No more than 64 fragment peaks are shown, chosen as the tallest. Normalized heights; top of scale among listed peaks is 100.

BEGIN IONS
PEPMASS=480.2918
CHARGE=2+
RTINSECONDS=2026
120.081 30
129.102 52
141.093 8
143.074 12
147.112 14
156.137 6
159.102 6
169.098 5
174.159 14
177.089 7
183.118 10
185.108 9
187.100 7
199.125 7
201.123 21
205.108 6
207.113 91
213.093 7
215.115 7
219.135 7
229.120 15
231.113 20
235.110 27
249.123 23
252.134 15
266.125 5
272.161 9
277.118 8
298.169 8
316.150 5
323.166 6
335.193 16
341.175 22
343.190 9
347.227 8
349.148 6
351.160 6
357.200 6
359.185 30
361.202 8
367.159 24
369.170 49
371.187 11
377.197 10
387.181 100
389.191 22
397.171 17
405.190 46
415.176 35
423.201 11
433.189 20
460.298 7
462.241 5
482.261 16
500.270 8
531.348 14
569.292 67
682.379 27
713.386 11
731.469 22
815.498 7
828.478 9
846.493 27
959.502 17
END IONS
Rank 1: IDSIALISK
Confidence in the match: strong, 90%
Close rivals: n/a
Elemental formula: C43H78N10O14; Error: -0.9 ppm; Share of listed intensity explained: 18%; Bond coverage: 7 of 8; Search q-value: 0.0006; Neutral mass: 958.569 Da; Order taken from the database: I7-S8
What each peak is: {"147.112": "y1", "347.227": "y3", "531.348": "y5", "731.469": "y7", "846.493": "y8", "229.120": "b2", "316.150": "b3", "500.270": "b5", "129.102": "y1-H2O", "828.478": "y8-H2O", "482.261": "b5-H2O", "201.123": "a2"}

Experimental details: Protease: trypsin.